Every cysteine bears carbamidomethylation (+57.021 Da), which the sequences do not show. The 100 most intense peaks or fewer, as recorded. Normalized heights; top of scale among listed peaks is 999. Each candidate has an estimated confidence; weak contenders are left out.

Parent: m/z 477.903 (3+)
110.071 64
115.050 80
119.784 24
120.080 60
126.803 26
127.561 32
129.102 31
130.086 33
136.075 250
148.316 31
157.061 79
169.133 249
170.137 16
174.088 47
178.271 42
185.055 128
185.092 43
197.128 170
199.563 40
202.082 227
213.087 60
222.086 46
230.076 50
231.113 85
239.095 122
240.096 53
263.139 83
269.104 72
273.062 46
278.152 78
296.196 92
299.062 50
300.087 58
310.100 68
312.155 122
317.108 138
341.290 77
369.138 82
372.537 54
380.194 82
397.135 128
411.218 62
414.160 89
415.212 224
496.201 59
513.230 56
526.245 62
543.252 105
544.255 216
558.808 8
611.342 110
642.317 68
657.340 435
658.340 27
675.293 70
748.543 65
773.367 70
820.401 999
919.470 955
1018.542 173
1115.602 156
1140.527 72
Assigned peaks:
820.401,y6
919.470,y7
657.340,y5
136.075,Y immonium
169.133,int(PV-CO)
202.082,b2
415.212,y3
544.255,y4
1018.542,y8
197.128,int(PV)
1115.602,y9
317.108,b3
185.055,b2-NH3
397.135,b4-NH3
312.155,int(DPV)
543.252,int(YLEH)
296.196,int(PVV)
414.160,b4
263.139,int(VY)
380.194,int(LEH)
278.152,y2
269.104,int(HM)
110.071,H immonium
526.245,y4-H2O
213.087,int(DP)
496.201,b5-NH3
300.087,b3-NH3
513.230,b5
372.537,y9^3+
230.076,int(ND)
174.088,a2
185.092,int(DP-CO)
130.086,y1-NH3
129.102,y1-H2O
658.340,y5 isotope
170.137,int(PV-CO) isotope
Candidate peptides: {"SNDPVVYLEHMK": "very strong, 99%"}
Elemental formula: C63H98N16O20S
Intensity explained: 79%
Bonds covered: 9 of 11
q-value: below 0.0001
Residues the ladder does not order: S1-N2, M11-K12

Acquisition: The sample was obtained from Staphylococcus aureus. 100 µg protein reduced (DTT), alkylated (iodoacetamide), trypsin digested, C18 cleaned; 500 ng on 50 cm PepMap C18 nanoLC, 155 min gradient; Orbitrap Fusion Lumos DDA, HCD, MS1 120k, MS2 30k. The protein sample was treated with trypsin for digestion. The data come from Orbitrap Fusion Lumos.